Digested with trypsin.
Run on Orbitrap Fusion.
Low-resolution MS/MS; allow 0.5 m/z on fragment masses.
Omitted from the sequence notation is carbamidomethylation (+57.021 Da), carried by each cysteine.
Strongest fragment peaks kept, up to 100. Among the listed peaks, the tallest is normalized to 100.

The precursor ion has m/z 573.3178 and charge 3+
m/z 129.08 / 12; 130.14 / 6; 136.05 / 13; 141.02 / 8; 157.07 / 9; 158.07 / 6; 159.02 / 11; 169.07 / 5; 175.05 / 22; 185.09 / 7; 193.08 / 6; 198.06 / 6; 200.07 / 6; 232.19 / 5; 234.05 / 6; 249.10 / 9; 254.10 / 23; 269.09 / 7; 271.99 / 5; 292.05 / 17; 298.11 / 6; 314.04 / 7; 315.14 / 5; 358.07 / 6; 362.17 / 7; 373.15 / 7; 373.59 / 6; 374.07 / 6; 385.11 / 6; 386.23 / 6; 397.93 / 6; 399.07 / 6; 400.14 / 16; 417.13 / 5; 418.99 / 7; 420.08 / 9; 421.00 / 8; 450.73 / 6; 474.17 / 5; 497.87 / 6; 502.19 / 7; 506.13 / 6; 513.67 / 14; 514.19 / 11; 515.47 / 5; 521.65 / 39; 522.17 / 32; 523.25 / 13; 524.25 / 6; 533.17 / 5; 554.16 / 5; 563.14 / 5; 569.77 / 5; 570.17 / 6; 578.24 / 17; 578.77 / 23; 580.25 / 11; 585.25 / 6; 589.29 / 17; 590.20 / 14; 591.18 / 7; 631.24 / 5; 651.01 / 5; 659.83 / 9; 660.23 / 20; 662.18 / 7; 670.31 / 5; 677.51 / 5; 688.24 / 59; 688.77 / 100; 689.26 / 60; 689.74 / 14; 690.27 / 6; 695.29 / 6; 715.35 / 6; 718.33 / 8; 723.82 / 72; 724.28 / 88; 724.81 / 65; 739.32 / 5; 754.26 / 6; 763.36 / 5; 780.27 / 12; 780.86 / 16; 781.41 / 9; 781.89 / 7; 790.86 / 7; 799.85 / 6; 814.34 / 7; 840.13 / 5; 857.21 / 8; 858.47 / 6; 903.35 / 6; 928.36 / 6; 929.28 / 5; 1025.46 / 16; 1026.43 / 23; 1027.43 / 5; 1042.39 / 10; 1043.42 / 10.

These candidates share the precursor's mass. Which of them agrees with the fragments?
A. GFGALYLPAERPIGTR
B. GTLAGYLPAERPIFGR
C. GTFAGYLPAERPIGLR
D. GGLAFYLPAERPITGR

Option: B; peptide: GTLAGYLPAERPIFGR. The b and y ions that match come to 3 for A, 16 for B, 6 for C and 4 for D.

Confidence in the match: secure, 99%
Matched peaks: 175.05 y1, 232.19 y2, 589.29 y5, 1042.39 y9, 521.65 y9++, 578.77 y10++, 660.23 y11++, 688.77 y12++, 724.28 y13++, 780.86 y14++, 159.02 b2, 271.99 b3, 400.14 b5, 563.14 b6, 157.07 y1-H2O, 1025.46 y9-NH3, 141.02 b2-H2O, 254.10 b3-H2O, 136.05 imm Y